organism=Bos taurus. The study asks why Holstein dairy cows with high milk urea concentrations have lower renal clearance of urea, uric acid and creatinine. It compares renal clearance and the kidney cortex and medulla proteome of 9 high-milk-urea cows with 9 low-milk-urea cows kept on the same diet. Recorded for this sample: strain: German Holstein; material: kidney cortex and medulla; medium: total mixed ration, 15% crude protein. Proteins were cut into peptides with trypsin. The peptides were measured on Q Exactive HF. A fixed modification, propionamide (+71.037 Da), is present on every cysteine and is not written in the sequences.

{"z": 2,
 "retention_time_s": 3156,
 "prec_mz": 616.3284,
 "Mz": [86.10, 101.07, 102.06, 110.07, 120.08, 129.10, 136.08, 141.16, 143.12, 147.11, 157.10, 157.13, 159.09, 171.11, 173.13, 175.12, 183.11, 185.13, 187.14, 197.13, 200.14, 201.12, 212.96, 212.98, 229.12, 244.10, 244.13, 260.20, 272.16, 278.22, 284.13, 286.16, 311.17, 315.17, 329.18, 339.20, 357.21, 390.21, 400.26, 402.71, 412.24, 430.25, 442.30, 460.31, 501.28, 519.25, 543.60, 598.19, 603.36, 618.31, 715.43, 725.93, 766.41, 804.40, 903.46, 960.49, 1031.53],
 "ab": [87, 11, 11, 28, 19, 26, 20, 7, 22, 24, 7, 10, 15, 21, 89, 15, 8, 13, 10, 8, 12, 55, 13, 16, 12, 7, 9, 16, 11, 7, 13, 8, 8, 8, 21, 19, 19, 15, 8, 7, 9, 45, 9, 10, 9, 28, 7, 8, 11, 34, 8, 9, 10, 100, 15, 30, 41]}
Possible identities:
#1 SIAGVWVEASGR, probability 0.90
Error: +5.3 ppm; Explained intensity: 60%; Source protein: Epiplakin 1 (EPPK1, A0A3Q1LMV9); Residues: 41-52; Observed mass: 1230.642 Da; Residues whose order the peaks leave open: S1-I2, A9-G11
Assignments: 86.10 L/I immonium, 102.06 E immonium, 129.10 internal GV-CO, 157.10 internal GV, 157.13 internal IA-CO, 159.09 W immonium, 173.13 a2, 175.12 y1, 183.11 b2-H2O, 185.13 internal IA, 201.12 b2, 229.12 internal VE, 272.16 b3, 286.16 internal VW, 311.17 b4-H2O, 329.18 b4, 390.21 y4, 402.71 y7++, 519.25 y5, 618.31 y6, 804.40 y7, 903.46 y8, 960.49 y9, 1031.53 y10